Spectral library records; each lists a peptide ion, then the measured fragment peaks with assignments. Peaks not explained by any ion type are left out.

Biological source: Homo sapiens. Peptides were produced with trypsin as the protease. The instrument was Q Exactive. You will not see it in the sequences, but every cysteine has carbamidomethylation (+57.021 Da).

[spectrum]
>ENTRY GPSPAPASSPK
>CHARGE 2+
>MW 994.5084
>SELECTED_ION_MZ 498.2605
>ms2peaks
127.087 | 34 [a2]
129.102 | 13 [y1-H2O]
130.086 | 6 [y1-NH3]
147.112 | 9 [y1]
155.081 | 39 [b2]
224.103 | 3 [b3-H2O]
238.118 | 31 [internal-SPA-H2O]
242.113 | 16 [b3]
244.166 | 11 [y2]
256.129 | 3 [internal-SPA]
293.663 | 22 [y6++]
331.197 | 7 [y3]
343.160 | 6 [internal-PASS]
377.708 | 9 [y8++]
586.319 | 100 [y6]
657.355 | 19 [y7]
754.408 | 58 [y8]
841.440 | 33 [y9]
Confidence in the match: very high